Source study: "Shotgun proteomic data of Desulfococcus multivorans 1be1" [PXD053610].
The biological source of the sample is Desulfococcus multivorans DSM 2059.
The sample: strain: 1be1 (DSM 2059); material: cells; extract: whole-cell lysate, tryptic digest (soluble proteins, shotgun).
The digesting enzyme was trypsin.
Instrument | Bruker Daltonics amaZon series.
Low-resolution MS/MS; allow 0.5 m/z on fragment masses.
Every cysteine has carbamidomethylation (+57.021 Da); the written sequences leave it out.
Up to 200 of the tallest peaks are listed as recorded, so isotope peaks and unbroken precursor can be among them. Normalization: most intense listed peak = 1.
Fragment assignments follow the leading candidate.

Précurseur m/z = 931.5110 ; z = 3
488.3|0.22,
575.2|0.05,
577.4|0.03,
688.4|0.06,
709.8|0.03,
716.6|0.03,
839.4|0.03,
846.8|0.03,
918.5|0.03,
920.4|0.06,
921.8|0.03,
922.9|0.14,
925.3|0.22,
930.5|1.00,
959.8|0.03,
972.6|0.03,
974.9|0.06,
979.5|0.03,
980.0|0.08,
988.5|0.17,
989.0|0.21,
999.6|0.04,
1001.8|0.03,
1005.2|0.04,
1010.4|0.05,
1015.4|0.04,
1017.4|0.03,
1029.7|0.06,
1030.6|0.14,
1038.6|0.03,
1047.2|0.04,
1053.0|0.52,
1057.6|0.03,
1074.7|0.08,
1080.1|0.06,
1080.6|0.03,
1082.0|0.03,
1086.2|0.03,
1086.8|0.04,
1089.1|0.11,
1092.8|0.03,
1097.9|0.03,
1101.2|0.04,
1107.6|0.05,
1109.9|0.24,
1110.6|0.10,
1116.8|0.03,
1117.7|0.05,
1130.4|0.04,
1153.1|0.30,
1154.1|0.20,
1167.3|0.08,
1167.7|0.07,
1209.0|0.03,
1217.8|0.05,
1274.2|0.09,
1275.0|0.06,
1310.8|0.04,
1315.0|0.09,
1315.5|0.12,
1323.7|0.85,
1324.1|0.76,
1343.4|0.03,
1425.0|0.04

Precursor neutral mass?
From (m/z − 1.00728) × 3 we get 2791.511 Da.

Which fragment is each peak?
- y4, 488.3
- y5, 575.2
- y6, 688.4
- b17-H2O^2, 922.9
- b18^2, 988.5
- y9, 1029.7
- b19^2, 1053.0
- b20^2, 1109.9
- y10, 1116.8
- b21^2, 1153.1
- b22^2, 1217.8
- b23^2, 1274.2
- b24^2, 1323.7

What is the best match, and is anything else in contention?
* ADVTKEDVIEFIANMSVLELSELVK [very high, 99%]